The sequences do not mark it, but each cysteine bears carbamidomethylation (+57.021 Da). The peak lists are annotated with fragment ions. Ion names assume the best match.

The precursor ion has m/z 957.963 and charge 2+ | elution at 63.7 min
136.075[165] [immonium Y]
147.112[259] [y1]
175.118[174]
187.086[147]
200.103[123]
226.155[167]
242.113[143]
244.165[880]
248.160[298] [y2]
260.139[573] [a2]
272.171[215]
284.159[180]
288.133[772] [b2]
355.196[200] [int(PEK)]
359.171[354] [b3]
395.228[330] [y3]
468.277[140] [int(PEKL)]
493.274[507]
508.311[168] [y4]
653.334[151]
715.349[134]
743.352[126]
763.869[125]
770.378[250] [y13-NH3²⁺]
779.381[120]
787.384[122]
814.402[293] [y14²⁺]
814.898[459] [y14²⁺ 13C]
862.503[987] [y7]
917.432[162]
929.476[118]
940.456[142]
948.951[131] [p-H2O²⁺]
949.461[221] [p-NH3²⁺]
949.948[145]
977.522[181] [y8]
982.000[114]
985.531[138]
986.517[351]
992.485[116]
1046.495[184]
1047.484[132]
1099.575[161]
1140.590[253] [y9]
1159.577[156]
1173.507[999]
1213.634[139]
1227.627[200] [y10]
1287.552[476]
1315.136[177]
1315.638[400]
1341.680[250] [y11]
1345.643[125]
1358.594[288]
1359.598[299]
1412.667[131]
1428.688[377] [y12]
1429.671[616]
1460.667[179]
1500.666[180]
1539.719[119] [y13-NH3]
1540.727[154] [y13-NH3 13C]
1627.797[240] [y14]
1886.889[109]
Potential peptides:
#1 TWAQSNSYDPEKLFTK (confidence 0.99)
Calculated mass: 1913.9159 Da
Share of listed intensity explained: 44%
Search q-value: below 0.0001
Protein's organism: Nasonia vitripennis

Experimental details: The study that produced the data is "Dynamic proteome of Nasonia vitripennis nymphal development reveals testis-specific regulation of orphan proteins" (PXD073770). The material is from Nasonia vitripennis. Proteolytic enzyme: trypsin. Instrument of acquisition: Q Exactive HF.